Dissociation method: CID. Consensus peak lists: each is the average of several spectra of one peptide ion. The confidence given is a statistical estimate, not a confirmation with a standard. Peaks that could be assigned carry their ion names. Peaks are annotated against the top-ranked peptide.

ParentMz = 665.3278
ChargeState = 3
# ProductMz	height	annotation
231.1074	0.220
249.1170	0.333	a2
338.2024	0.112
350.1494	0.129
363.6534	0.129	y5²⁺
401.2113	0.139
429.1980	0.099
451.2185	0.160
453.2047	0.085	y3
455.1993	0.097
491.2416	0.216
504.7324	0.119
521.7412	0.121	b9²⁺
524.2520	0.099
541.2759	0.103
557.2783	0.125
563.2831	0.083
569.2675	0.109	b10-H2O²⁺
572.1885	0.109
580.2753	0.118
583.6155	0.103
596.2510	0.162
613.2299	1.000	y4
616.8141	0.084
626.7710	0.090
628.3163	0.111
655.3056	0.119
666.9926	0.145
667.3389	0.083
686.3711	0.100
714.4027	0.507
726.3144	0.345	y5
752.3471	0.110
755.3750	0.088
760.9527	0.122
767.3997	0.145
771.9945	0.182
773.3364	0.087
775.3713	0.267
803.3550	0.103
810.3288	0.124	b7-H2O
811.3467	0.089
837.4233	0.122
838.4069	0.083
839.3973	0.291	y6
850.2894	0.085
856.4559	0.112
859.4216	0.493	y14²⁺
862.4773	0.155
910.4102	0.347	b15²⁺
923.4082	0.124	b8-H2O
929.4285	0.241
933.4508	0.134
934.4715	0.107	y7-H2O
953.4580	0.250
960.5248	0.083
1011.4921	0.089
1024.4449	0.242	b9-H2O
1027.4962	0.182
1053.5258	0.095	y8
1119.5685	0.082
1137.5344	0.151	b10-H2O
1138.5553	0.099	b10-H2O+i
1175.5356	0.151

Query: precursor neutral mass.
Subtract 1.00728 from the m/z and multiply the result by 3: 1992.962 Da.

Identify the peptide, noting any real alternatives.
1. EFGLEDHITLLLC[Carbamidomethyl]DYR (confident)

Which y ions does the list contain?
y3, y4, y5, y6, y8 and y14.

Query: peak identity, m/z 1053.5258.
m/z 1053.5258: y8, the last 8 residues (TLLLCDYR), charge 1+.

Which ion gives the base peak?
m/z 613.2299 corresponds to y4, i.e. the last 4 residues (CDYR), charge 1+.